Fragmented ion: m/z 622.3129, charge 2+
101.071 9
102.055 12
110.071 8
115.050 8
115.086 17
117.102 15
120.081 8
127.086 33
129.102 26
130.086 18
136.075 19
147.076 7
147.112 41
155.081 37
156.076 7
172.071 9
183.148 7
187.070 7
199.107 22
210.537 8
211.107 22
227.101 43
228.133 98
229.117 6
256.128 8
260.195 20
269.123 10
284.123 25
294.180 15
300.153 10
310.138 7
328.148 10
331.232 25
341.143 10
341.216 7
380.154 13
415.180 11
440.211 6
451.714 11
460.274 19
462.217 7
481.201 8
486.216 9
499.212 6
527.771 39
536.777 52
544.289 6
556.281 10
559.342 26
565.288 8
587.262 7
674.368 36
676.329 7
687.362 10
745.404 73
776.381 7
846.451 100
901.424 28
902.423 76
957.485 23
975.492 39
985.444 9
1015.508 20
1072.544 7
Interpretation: GGGPETADVEALK
Confidence in the match: 99%
Molecular formula: C52H86N14O21; Precursor mass error: +1.6 ppm; Cleavages seen: 11 of 12; From protein: c-Myc-binding protein-like (LOC116305318, A0A6P8IUT4); Precursor neutral mass: 1242.611 Da
Annotation:
846.451  y8
745.404  y7
536.777  y10^2
227.101  internal PE
147.112  y1
527.771  y10-H2O^2
975.492  y9
155.081  internal GP
674.368  y6
127.086  internal GP-CO
129.102  y1-H2O
559.342  y5
331.232  y3
284.123  internal GPE
957.485  y9-H2O
211.107  internal VE-H2O
199.107  internal PE-CO
260.195  y2
460.274  y4
130.086  y1-NH3
380.154  b5-H2O
102.055  immonium E
415.180  internal ADVE
341.143  internal GGPE
556.281  y11-H2O^2
300.153  internal VEA
269.123  b4
328.148  internal PET
172.071  b3
115.050  b2
481.201  b6-H2O
565.288  y11^2
1072.544  y10
187.070  internal AD
310.138  internal PET-H2O
229.117  internal VE
499.212  b6

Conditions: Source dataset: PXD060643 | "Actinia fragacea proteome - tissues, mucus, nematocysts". The sample was taken from Actinia fragacea. Sample details: extract: SDT buffer protein extract, trypsin digest. The proteins were cleaved with trypsin. Run on Q Exactive HF.